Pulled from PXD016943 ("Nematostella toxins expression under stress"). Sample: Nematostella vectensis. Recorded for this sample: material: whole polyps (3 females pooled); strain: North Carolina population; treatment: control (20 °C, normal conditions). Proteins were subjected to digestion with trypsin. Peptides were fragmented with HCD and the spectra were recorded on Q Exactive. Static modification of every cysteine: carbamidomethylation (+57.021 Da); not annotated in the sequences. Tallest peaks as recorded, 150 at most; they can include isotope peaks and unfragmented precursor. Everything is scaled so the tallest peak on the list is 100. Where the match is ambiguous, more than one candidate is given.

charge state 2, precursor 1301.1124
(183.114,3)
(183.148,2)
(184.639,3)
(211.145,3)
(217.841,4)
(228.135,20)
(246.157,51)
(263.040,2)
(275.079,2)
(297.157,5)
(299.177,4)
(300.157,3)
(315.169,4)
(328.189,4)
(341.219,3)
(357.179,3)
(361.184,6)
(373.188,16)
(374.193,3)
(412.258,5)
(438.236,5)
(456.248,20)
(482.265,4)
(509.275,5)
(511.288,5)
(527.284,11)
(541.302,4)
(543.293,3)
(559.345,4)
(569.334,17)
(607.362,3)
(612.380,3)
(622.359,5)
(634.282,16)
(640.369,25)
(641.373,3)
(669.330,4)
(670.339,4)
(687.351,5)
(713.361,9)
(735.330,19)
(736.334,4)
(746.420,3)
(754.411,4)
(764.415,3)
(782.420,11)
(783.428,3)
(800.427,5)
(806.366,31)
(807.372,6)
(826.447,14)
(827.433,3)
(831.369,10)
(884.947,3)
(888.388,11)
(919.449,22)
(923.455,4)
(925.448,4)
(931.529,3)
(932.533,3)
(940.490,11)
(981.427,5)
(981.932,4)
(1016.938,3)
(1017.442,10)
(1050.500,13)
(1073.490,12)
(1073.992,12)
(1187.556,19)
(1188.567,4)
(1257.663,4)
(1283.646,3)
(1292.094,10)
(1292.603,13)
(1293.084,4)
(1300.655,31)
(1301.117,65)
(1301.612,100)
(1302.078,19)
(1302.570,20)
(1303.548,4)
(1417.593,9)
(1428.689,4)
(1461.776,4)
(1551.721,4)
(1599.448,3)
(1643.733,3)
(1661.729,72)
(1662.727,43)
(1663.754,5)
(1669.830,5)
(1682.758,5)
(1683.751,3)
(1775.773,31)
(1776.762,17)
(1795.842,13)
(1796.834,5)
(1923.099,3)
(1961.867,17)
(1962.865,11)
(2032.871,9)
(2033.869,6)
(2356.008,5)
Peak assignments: 246.157 y2, 361.184 y3, 634.282 y6, 735.330 y7, 806.366 y8, 919.449 y9, 1050.500 y10, 1187.556 y11, 1417.593 y13, 1661.729 y15, 831.369 y15 2+, 1775.773 y16, 888.388 y16 2+, 1961.867 y17, 981.427 y17 2+, 2032.871 y18, 1016.938 y18 2+, 1073.490 y19 2+, 228.135 b3, 341.219 b4, 456.248 b5, 569.334 b6, 640.369 b7, 826.447 b8, 940.490 b9, 1551.721 b14, 1682.758 b15, 1795.842 b16, 1643.733 y15-H2O, 438.236 b5-H2O, 622.359 b7-H2O, 923.455 b9-NH3, 1292.094 parent-H2O 2+, 1301.117 parent 2+, 300.157 int DLA, 328.189 int VLD, 641.373 b7 isotope, 736.334 y7 isotope, 807.372 y8 isotope, 981.932 y17 2+ isotope, 1073.992 y19 2+ isotope, 1188.567 y11 isotope, 1292.603 parent-H2O 2+ isotope, 1301.612 parent 2+ isotope, 1662.727 y15 isotope, 1683.751 b15 isotope, 1776.762 y16 isotope, 1796.834 b16 isotope, 1962.865 y17 isotope, 2033.869 y18 isotope
Candidate: GAVLDLAWNPFDDHMIATGSEDAR
Posterior probability: 99%
Chemical formula: C113H169N31O38S
Source protein: Coronin (NEMVEDRAFT_v1g12130, A7SAI2)
Precursor neutral mass: 2600.210 Da